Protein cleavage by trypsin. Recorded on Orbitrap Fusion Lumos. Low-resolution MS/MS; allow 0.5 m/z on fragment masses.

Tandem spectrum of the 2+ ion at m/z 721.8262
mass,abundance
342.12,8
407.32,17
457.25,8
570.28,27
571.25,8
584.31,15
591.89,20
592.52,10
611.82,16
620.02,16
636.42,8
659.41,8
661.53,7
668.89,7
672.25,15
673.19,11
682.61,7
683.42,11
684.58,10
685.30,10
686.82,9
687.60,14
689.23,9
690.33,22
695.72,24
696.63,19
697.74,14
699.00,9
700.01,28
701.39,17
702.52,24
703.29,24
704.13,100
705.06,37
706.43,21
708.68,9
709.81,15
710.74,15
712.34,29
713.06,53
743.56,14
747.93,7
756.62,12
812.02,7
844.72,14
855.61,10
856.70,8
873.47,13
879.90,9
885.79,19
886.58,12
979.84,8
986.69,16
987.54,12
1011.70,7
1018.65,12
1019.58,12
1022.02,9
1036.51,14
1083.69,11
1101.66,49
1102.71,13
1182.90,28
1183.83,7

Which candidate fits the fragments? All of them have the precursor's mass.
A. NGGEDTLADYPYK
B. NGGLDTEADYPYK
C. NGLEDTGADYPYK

B
b and y ions matched in the spectrum: 8 for A, 13 for B and 9 for C.

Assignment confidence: confident
Annotated peaks: b4 (342.12), y3 (407.32), b5 (457.25), y4 (570.28), y4 M+1 (571.25), y11^2 (636.42), y5 (685.30), b7 (687.60), parent-H2O^2 (713.06), y6 (756.62), b9 (873.47), y8 (986.69), y8 M+1 (987.54), b10-H2O (1018.65), b10-NH3 (1019.58), b10 (1036.51), y9 (1101.66), y9 M+1 (1102.71)